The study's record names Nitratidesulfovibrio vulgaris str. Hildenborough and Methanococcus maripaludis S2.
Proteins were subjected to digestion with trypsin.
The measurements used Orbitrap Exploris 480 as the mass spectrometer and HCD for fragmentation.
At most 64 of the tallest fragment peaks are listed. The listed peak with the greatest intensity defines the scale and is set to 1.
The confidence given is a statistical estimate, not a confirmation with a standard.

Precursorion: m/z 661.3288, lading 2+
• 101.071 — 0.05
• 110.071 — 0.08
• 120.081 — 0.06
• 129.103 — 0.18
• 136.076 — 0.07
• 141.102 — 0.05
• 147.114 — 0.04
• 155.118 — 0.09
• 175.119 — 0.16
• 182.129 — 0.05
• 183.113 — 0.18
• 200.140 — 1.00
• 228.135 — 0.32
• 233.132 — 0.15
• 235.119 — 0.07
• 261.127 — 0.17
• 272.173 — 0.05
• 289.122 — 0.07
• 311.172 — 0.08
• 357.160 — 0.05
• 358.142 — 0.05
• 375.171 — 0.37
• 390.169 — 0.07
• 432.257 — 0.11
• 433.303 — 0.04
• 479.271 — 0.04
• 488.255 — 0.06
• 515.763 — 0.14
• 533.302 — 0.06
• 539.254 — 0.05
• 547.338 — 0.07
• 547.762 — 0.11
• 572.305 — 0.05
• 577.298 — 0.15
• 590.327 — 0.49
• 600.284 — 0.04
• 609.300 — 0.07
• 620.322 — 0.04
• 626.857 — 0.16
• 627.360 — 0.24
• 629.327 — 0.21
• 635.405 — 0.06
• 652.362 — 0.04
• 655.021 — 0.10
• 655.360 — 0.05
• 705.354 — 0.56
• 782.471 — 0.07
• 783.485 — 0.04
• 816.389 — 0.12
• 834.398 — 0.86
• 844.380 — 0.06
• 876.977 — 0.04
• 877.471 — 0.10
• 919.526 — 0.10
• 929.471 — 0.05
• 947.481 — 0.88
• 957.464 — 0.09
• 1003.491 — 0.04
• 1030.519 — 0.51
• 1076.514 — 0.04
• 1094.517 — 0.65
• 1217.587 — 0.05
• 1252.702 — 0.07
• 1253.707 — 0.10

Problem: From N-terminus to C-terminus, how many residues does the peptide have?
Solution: Its length is 12 residues.

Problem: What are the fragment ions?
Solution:
- 175.119: y1
- 200.140: a2
- 228.135: b2
- 233.132: int. IM[+15.9949]-CO
- 261.127: int. IM[+15.9949]
- 311.172: b3-CH4SO
- 357.160: b3-H2O
- 358.142: b3-NH3
- 375.171: b3
- 390.169: int. M[+15.9949]LE
- 432.257: y4
- 488.255: b4
- 515.763: y10-CH4SO²⁺
- 533.302: y5
- 539.254: y10-NH3²⁺
- 547.762: y10²⁺
- 590.327: y6
- 629.327: prec-CH4SO²⁺
- 705.354: y7
- 816.389: y8-H2O
- 834.398: y8
- 929.471: y9-H2O
- 947.481: y9
- 1030.519: y10-CH4SO
- 1076.514: y10-H2O
- 1094.517: y10

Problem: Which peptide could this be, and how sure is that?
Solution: NIM[+15.9949]LEDGTGSIR 99%

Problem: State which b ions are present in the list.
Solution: b2, b3 and b4.

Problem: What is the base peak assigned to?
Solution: The peak at m/z 200.140 is a2: the first 2 residues (NI), charge 1+, minus CO.

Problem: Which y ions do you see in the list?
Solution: y1, y4, y5, y6, y7, y8, y9 and y10.